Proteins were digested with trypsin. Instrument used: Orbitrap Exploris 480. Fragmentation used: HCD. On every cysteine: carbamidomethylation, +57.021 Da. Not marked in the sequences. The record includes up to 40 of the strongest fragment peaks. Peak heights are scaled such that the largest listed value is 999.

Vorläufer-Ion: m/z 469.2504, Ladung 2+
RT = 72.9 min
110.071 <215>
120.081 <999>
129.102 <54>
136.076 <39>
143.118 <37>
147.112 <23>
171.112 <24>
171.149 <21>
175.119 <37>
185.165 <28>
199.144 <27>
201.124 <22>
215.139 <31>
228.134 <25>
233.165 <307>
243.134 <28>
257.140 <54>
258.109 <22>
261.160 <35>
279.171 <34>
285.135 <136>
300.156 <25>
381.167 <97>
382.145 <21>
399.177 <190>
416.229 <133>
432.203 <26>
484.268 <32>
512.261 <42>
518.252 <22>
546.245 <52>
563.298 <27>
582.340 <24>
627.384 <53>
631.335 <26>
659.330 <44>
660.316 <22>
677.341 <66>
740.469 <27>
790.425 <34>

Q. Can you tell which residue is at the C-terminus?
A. L/I, leucine or isoleucine.

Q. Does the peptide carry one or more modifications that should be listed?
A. Modifications to report: none.

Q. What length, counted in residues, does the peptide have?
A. Peptide length = 7 residues.

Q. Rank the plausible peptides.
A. FLNFHFL (confidence 0.98)

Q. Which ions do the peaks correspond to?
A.
279.171	y2
416.229	y3
563.298	y4
677.341	y5
790.425	y6
261.160	b2
659.330	b5
660.316	y5-NH3
233.165	a2
631.335	a5
228.134	LN internal
257.140	FH-CO internal
285.135	FH internal
399.177	NFH internal
432.203	FHF internal
512.261	LNFH internal
546.245	NFHF internal
110.071	immonium H
120.081	immonium F

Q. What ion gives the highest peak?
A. m/z 120.081, ion immonium F, the immonium ion of phenylalanine.